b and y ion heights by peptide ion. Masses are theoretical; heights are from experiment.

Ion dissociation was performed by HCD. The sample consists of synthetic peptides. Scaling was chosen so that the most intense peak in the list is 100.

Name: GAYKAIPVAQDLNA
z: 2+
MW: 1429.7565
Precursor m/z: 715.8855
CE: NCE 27
| ProductMz | INTENSITY | label |
| ----- | ----- | ----- |
| 604.345 | 100 | b6 |
| 827.426 | 44 | y8 |
| 800.466 | 33 | b8 |
| 491.261 | 31 | b5 |
| 1114.589 | 30 | b11 |
| 871.504 | 29 | b9 |
| 204.098 | 19 | y2 |
| 1227.673 | 15 | b12 |
| 557.798 | 14 | b11^2 |
| 999.562 | 13 | b10 |
| 420.224 | 8 | b4 |
| 317.182 | 7 | y3 |
| 701.398 | 7 | b7 |
| 687.375 | 7 | y13^2 |
| 436.255 | 6 | b9^2 |
| 631.305 | 5 | y6 |
| 351.203 | 5 | b7^2 |
| 500.285 | 5 | b10^2 |
| 614.340 | 5 | b12^2 |
| 560.267 | 4 | y5 |

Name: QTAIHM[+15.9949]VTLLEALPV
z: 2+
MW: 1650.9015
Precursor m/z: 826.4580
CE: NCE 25
| ProductMz | INTENSITY | label |
| ----- | ----- | ----- |
| 215.139 | 100 | y2 |
| 662.850 | 48 | b12^2 |
| 627.332 | 39 | b11^2 |
| 1437.777 | 29 | b13 |
| 1324.693 | 11 | b12 |
| 562.810 | 10 | b10^2 |
| 1011.529 | 6 | b9 |
| 1124.613 | 6 | b10 |
| 328.223 | 5 | y3 |
| 719.392 | 5 | b13^2 |
| 506.268 | 4 | b9^2 |
| 1253.656 | 3 | b11 |
| 898.445 | 2 | b8 |
| 797.397 | 2 | b7 |
| 528.303 | 1 | y5 |
| 767.919 | 1 | b14^2 |
| 641.387 | 1 | y6 |
| 449.726 | 1 | b8^2 |
| 230.114 | 1 | b2 |

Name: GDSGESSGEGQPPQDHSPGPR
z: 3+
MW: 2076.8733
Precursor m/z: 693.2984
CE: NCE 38
| ProductMz | INTENSITY | label |
| ----- | ----- | ----- |
| 544.268 | 100 | y10^2 |
| 1087.528 | 45 | y10 |
| 495.741 | 26 | y9^2 |
| 650.337 | 24 | y6 |
| 990.475 | 19 | y9 |
| 426.246 | 19 | y4 |
| 513.278 | 11 | y5 |
| 765.364 | 8 | y7 |
| 173.056 | 7 | b2 |
| 260.088 | 5 | b3 |
| 893.422 | 4 | y8 |
| 816.872 | 3 | y16^2 |
| 729.840 | 3 | y14^2 |
| 446.152 | 3 | b5 |
| 636.808 | 3 | y12^2 |
| 773.356 | 2 | y15^2 |
| 317.109 | 2 | b4 |
| 1272.608 | 2 | y12 |
| 329.193 | 2 | y3 |
| 175.119 | 1 | y1 |
| 701.329 | 1 | y13^2 |
| 447.215 | 1 | y8^2 |
| 272.172 | 1 | y2 |
| 325.672 | 1 | y6^2 |
| 533.184 | 1 | b6 |
| 909.904 | 1 | y18^2 |

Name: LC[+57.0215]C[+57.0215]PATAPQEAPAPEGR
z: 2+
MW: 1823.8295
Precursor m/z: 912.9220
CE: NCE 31
| ProductMz | INTENSITY | label |
| ----- | ----- | ----- |
| 1051.517 | 100 | y10 |
| 1391.691 | 46 | y14 |
| 626.326 | 35 | y6 |
| 1122.554 | 25 | y11 |
| 274.122 | 23 | b2 |
| 697.363 | 20 | y7 |
| 1223.601 | 18 | y12 |
| 458.236 | 16 | y4 |
| 434.153 | 13 | b3 |
| 232.140 | 9 | y2 |
| 1551.722 | 7 | y15 |
| 1294.639 | 6 | y13 |
| 826.405 | 6 | y8 |
| 696.349 | 5 | y14^2 |
| 526.262 | 5 | y10^2 |
| 776.365 | 4 | y15^2 |
| 774.327 | 4 | b7 |
| 954.464 | 3 | y9 |
| 175.119 | 3 | y1 |
| 529.273 | 2 | y5 |
| 602.242 | 2 | b5 |
| 703.290 | 1 | b6 |
| 561.781 | 1 | y11^2 |
| 361.183 | 1 | y3 |

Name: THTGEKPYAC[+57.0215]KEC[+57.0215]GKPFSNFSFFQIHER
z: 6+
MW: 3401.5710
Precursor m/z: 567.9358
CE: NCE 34
| ProductMz | INTENSITY | label |
| ----- | ----- | ----- |
| 239.114 | 100 | b2 |
| 441.220 | 78 | y3 |
| 554.305 | 57 | y4 |
| 682.363 | 42 | y5 |
| 829.432 | 32 | y6 |
| 415.219 | 28 | y6^2 |
| 175.119 | 25 | y1 |
| 304.162 | 25 | y2 |
| 532.270 | 24 | y8^2 |
| 442.219 | 18 | y10^3 |
| 488.754 | 17 | y7^2 |
| 221.114 | 14 | y3^2 |
| 526.226 | 13 | b5 |
| 340.162 | 13 | b3 |
| 605.804 | 11 | y9^2 |
| 1063.532 | 10 | y8 |
| 976.500 | 10 | y7 |
| 654.321 | 8 | b6 |
| 277.656 | 6 | y4^2 |
| 397.183 | 5 | b4 |
| 828.402 | 5 | y13^2 |
| 637.303 | 4 | b11^2 |
| 341.685 | 3 | y5^2 |
| 706.341 | 3 | y11^2 |
| 583.268 | 3 | b15^3 |
| 376.190 | 3 | b7^2 |
| 493.241 | 3 | b9^2 |
| 552.604 | 3 | y13^3 |
| 874.398 | 2 | b15^2 |
| 573.256 | 2 | b10^2 |
| 1210.600 | 2 | y9 |
| 662.825 | 2 | y10^2 |
| 326.171 | 2 | y7^3 |
| 693.652 | 2 | b18^3 |
| 731.667 | 1 | b19^3 |
| 457.722 | 1 | b8^2 |
| 468.219 | 1 | b12^3 |
| 521.562 | 1 | b13^3 |
| 404.205 | 1 | y9^3 |

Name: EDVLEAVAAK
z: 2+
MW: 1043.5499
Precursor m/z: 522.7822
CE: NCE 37
| ProductMz | INTENSITY | label |
| ----- | ----- | ----- |
| 289.187 | 100 | y3 |
| 245.077 | 97 | b2 |
| 588.335 | 94 | y6 |
| 147.113 | 86 | y1 |
| 459.293 | 85 | y5 |
| 701.419 | 84 | y7 |
| 218.150 | 53 | y2 |
| 388.255 | 37 | y4 |
| 800.488 | 20 | y8 |
| 344.145 | 16 | b3 |